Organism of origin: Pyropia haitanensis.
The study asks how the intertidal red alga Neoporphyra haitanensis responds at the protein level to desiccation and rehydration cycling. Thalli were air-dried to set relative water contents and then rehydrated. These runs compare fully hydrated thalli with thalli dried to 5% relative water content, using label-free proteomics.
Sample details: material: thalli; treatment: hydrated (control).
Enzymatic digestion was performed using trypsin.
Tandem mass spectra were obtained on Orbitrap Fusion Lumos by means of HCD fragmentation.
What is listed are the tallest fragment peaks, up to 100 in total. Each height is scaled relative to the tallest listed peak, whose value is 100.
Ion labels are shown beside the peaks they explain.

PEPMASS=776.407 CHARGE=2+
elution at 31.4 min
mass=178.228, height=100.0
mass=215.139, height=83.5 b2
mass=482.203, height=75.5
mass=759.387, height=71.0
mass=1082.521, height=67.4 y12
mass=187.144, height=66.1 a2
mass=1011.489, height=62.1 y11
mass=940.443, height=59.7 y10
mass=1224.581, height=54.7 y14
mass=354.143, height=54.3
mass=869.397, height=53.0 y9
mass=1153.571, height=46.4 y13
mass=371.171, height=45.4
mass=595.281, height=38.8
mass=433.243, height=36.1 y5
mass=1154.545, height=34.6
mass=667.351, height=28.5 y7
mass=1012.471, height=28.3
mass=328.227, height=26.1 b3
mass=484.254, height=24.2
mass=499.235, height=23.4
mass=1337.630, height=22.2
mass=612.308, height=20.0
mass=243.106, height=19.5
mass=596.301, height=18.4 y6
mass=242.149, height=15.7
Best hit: TLIAAAAASDAYGAGTK
Certainty: 0.99
Mods: none
Molecular formula: C67H110N18O24
Matched intensity: 51%
Bond coverage: 10 of 16
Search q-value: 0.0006
Protein match: Uncharacterized protein (I4F81_001984, A0ACC3BN86)
Precursor neutral mass: 1550.799 Da